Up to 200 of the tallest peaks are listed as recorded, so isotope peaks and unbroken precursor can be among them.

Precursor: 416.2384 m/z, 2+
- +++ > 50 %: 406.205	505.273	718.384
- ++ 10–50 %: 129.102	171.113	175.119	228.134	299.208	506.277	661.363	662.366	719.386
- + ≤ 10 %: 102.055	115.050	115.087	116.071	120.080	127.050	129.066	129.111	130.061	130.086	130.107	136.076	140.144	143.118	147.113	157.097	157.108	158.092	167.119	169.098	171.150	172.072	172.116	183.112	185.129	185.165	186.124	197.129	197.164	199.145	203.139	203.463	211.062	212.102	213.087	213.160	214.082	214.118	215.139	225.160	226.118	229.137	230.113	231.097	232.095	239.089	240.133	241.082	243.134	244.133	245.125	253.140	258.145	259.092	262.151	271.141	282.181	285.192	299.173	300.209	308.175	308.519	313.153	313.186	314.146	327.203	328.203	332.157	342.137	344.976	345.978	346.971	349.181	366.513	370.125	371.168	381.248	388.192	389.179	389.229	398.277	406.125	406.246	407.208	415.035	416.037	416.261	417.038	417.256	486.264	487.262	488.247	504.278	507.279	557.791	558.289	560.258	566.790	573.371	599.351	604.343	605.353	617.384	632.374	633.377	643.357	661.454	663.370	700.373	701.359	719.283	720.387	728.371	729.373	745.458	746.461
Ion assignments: 175.12: y1 +R, 262.15: y2 +S, 349.18: y3 +S, 406.21: y4 +G, 505.27: y5 +V, 253.14: y5^2, 604.34: y6 +V, 661.36: y7 +G, 718.38: y8 +G, 171.11: b2 +LG, 228.13: b3 +G, 327.20: b4 +V, 157.11: y1-H2O, 158.09: y1-NH3, 245.13: y2-NH3, 332.16: y3-NH3, 388.19: y4-H2O, 389.18: y4-NH3, 487.26: y5-H2O, 488.25: y5-NH3, 244.13: y5-H2O^2, 643.36: y7-H2O, 700.37: y8-H2O, 701.36: y8-NH3, 143.12: a2, 299.21: a4, 115.05: int GG, 129.10: int GV-CO, 157.10: int GV, 171.15: int VV-CO, 199.15: int VV, 214.08: int GSS-H2O, 214.12: int GGV, 232.10: int GSS, 313.19: int GGVV, 172.12: b2 iso1, 229.14: b3 iso1, 300.21: a4 iso1, 328.20: b4 iso1, 407.21: y4 iso1, 506.28: y5 iso1, 507.28: y5 iso2, 662.37: y7 iso1, 663.37: y7 iso2, 719.39: y8 iso1, 720.39: y8 iso2
Match: LGGVVGSSR
Match probability: 99%
Other candidates: none close
PTMs: none | Chemical formula: C34H62N12O12 | Calculated mass: 830.4610 Da | Backbone bonds with an ion: 8 of 8 | Protein's organism: Clostridioides difficile | Observed mass: 830.462 Da

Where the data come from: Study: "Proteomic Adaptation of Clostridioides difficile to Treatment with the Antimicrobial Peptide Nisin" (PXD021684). Origin (species): Clostridioides difficile 630. The study follows the proteome of Clostridioides difficile 630Δerm adapting to a sublethal dose of the antimicrobial peptide nisin. Cultures in three biological replicates were sampled before treatment and 90 and 180 min after nisin addition. Cytosolic and membrane-enriched fractions were analysed separately by gel-based LC-MS/MS. Conditions of this sample: strain: 630Δerm; genotype: wild type; material: cells; medium: brain heart infusion; treatment: none (control, before nisin); time: 0 min; extract: membrane fraction; method: Q Exactive, top10 DDA. Proteins were proteolysed with trypsin. Frag. method: HCD.